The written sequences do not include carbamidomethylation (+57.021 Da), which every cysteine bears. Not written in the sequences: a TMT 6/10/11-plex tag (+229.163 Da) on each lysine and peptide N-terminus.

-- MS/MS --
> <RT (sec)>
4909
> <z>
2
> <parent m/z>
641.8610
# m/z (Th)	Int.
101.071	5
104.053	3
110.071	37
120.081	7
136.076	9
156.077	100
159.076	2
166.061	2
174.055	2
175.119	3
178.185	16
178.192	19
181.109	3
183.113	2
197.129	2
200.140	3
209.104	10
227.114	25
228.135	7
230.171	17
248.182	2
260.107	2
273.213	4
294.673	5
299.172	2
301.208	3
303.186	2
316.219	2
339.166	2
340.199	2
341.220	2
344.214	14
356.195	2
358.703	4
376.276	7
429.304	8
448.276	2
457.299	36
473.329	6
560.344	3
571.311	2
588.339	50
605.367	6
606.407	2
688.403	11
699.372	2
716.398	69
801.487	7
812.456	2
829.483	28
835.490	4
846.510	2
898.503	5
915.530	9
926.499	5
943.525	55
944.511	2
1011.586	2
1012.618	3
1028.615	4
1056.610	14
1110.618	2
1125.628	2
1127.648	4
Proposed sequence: NLMQLNLAH
Confidence: confident
PTMs: only the fixed ones
Chemical formula: C53[13C]4H96N15[15N]O15S
Calculated monoisotopic mass: 1281.7066 Da
Precursor error: +0.6 ppm
Share of listed intensity explained: 81%
Bond coverage: 8 of 8
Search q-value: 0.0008
From protein: Prolargin (PRELP, P51888)
Neutral mass: 1281.707 Da
Stretches of unproven order: none
Peaks accounted for: 101.071 (imm Q) | 104.053 (imm M) | 110.071 (imm H) | 156.077 (y1+) | 200.140 (internal LN-CO) | 209.104 (y2-H2O+) | 227.114 (y2+) | 228.135 (internal LN) | 230.171 (intact tag) | 260.107 (internal MQ) | 299.172 (internal NLA) | 316.219 (a1+) | 340.199 (y3+) | 341.220 (internal LNL) | 344.214 (b1+) | 356.195 (internal QLN) | 429.304 (a2+) | 457.299 (b2+) | 560.344 (a3+) | 571.311 (b3-NH3+) | 588.339 (b3+) | 688.403 (a4+) | 699.372 (b4-NH3+) | 716.398 (b4+) | 801.487 (a5+) | 812.456 (b5-NH3+) | 829.483 (b5+) | 915.530 (a6+) | 926.499 (b6-NH3+) | 943.525 (b6+) | 1028.615 (a7+) | 1056.610 (b7+) | 1110.618 (b8-NH3+) | 1127.648 (b8+)

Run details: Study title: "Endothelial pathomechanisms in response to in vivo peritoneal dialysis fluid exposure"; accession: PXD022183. This one is from Homo sapiens. The digestion used trypsin. Fragment spectra were generated by HCD and measured on Q Exactive.